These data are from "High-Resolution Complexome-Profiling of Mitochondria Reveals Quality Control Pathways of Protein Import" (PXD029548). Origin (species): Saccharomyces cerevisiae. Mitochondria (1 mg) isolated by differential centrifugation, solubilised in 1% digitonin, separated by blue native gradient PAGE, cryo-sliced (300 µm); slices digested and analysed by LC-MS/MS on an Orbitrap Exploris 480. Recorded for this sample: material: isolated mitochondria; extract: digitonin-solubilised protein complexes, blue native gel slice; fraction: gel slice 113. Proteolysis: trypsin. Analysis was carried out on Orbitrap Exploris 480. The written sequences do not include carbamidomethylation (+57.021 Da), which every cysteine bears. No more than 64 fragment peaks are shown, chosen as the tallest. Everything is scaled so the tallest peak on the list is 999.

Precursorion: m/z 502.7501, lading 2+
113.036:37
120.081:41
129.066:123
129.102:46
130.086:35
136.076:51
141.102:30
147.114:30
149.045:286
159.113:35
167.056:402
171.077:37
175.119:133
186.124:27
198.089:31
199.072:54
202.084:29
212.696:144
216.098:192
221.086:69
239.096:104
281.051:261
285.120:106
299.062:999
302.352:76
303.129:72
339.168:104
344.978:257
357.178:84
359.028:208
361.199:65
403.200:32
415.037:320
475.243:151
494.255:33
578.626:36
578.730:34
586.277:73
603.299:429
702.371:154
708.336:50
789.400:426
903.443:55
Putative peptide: TNSVQNWR, very strong, 99%
Modified residues: none
Error: +2.1 ppm
Share of listed intensity explained: 33%
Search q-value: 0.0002
Neutral mass: 1003.486 Da
Stretches of unproven order: none
Annotated peaks: {"175.119": "y1", "198.089": "b2-H2O", "199.072": "b2-NH3", "216.098": "b2", "285.120": "b3-H2O", "303.129": "b3", "361.199": "y2", "475.243": "y3", "586.277": "y4-NH3", "603.299": "y4", "702.371": "y5", "789.400": "y6", "903.443": "y7"}